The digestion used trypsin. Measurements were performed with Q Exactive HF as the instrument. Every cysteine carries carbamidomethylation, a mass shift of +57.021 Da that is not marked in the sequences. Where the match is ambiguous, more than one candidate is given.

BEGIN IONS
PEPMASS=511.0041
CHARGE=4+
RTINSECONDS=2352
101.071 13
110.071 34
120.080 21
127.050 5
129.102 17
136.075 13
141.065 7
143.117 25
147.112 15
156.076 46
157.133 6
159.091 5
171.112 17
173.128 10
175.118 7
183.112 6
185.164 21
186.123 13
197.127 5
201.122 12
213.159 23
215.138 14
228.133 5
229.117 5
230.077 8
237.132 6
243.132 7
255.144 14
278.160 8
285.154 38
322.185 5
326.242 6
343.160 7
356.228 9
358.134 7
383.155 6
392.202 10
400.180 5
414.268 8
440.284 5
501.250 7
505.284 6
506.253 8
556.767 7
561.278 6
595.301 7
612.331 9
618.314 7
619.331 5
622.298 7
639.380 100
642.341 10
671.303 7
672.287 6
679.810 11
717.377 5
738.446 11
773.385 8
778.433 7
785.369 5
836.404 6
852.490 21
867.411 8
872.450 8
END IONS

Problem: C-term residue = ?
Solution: Histidine, H.

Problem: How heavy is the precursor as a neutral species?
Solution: From (m/z − 1.00728) × 4 we get 2039.987 Da.

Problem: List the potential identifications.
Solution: IVINDGADGGQEVMHIHVH (confident)

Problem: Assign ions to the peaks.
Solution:
  101.07 Q immonium
  110.07 H immonium
  156.08 y1
  185.16 a2
  213.16 b2
  230.08 DGG internal
  237.13 y2-H2O
  255.14 y2
  326.24 b3
  343.16 IND internal
  358.13 NDGA internal
  392.20 y3
  400.18 INDG internal
  440.28 b4
  501.25 y8(2+)
  505.28 y4
  556.77 y9-NH3(2+)
  595.30 b6-NH3
  612.33 b6
  622.30 y11(2+)
  642.34 y5
  671.30 y12-NH3(2+)
  679.81 y12(2+)
  773.39 y6
  872.45 y7

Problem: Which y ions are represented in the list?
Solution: y1, y2, y3, y4, y5, y6, y7, y8, y11 and y12.

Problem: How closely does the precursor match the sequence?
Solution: By calculation the m/z is 511.0035, which means an error of +1.3 ppm.